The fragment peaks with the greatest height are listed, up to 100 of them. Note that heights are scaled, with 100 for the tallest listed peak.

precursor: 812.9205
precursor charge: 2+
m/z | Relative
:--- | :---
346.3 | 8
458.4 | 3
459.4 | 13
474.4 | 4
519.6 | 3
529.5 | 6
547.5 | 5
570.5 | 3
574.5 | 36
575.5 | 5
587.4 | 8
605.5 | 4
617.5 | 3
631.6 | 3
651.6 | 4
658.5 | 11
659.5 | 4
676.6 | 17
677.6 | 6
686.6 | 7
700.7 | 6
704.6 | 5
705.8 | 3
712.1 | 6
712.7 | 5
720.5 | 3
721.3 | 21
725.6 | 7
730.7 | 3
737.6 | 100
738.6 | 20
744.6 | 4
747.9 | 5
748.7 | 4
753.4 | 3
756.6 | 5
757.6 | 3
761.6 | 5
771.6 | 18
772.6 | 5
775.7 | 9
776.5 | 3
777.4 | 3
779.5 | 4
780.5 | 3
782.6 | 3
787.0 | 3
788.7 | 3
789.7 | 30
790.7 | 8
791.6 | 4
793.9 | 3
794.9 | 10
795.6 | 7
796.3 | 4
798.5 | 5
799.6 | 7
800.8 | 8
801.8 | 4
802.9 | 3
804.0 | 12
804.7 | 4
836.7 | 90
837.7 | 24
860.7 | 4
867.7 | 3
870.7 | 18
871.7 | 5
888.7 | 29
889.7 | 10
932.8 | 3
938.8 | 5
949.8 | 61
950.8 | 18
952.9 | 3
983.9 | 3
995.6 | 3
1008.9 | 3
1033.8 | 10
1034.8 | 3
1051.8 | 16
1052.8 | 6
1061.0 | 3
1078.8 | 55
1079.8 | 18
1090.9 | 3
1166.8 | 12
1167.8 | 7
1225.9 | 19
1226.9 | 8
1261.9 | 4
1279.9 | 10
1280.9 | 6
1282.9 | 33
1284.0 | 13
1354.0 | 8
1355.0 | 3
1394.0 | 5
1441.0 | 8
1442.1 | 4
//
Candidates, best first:
#1 IASAGFEIVYDINGR, 99%
Elemental formula: C73H113N19O23; Precursor mass error: +0.5 ppm; Share of listed intensity explained: 78%
Peak annotations:
mz,ion
346.3,y3
459.4,y4
519.6,a6
529.5,b6-18
547.5,b6
574.5,y5
575.5,y5 isotope
658.5,b7-18
659.5,b7-18 isotope
676.6,b7
721.3,y13^2+
737.6,y6
738.6,y6 isotope
756.6,y14^2+
761.6,a8
771.6,b8-18
772.6,b8-18 isotope
789.7,b8
790.7,b8 isotope
804.0,precursor-18^2+
836.7,y7
837.7,y7 isotope
860.7,a9
870.7,b9-18
871.7,b9-18 isotope
888.7,b9
889.7,b9 isotope
932.8,y8-17
949.8,y8
950.8,y8 isotope
1033.8,b10-18
1034.8,b10-18 isotope
1051.8,b10
1052.8,b10 isotope
1078.8,y9
1079.8,y9 isotope
1166.8,b11
1167.8,b11 isotope
1225.9,y10
1226.9,y10 isotope
1261.9,b12-18
1279.9,b12
1280.9,b12 isotope
1282.9,y11
1284.0,y11 isotope
1354.0,y12
1355.0,y12 isotope
1394.0,b13

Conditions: The sample under study is from Selaginella moellendorffii. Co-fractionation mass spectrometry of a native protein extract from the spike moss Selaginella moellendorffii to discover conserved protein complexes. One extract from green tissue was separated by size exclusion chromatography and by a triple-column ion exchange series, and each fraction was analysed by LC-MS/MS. Recorded for this sample: run type: fraction series; material: green tissue; extract: native protein extract, size exclusion chromatography; fraction: SEC fraction 23. Protease for the digest: trypsin. Spectrometer: Orbitrap Fusion Lumos. The fragment scans are low resolution (about ±0.5 m/z).